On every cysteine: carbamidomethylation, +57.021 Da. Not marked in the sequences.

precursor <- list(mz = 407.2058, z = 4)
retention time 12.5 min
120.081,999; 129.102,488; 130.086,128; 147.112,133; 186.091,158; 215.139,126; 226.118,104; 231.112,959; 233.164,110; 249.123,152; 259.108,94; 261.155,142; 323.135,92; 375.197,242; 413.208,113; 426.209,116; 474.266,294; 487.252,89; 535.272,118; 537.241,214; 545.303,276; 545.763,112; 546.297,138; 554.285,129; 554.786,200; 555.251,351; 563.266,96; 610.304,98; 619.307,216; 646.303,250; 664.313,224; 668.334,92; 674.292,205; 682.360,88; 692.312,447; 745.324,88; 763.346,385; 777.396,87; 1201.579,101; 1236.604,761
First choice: EFIEGRPDHAVNNK 99%
PTMs: none | Elemental formula: C70H108N22O23 | Calculated mass: 1624.7958 Da | Bond coverage: 8 of 13 | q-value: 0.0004 | From protein: Decapping nuclease (SMACR_04403, A0A8S8ZPW7) | Precursor neutral mass: 1624.794 Da | Order not fixed by the main ion series: E1-I3, G5-D8
Ions assigned:
Imm-F	120.081
y1-H2O	129.102
y1-NH3	130.086
y1	147.112
a2	249.123
b2-H2O	259.108
y2	261.155
y3	375.197
int GRPD	426.209
y4	474.266
y5	545.303
y10²⁺	554.285
y6	682.360
y11	1236.604

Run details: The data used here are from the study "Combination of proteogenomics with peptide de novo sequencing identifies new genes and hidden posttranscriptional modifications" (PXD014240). This sample is of Sordaria macrospora origin. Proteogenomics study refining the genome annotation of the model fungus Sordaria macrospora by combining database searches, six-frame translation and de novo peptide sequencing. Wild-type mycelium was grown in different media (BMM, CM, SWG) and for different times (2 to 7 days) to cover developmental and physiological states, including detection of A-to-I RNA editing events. The sample: strain: R19027 (wild type); genotype: wild type; genome: PRJNA391581; material: mycelium; time: 7 days; medium: BMM liquid medium; method: trypsin digestion, pH 8. The enzyme used for digestion was trypsin.